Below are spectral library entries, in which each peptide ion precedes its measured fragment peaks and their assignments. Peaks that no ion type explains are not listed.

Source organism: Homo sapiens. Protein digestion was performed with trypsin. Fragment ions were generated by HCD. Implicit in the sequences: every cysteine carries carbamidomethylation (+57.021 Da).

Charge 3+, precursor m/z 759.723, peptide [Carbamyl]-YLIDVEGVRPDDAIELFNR
179.081 / 386 a1
207.076 / 651 b1
320.160 / 639 b2
342.202 / 77 int. LID
375.201 / 88 int. LFN
433.246 / 100 b3
548.273 / 121 b4
664.336 / 80 y11-H2O 2+
673.347 / 184 y11 2+
678.354 / 82 y5
751.391 / 409 y13 2+
815.914 / 369 y14 2+
862.479 / 92 y7
865.450 / 352 y15 2+
922.960 / 999 y16 2+
979.501 / 840 y17 2+
1036.045 / 272 y18 2+
1189.586 / 103 y10
Conf.: near certain, 99%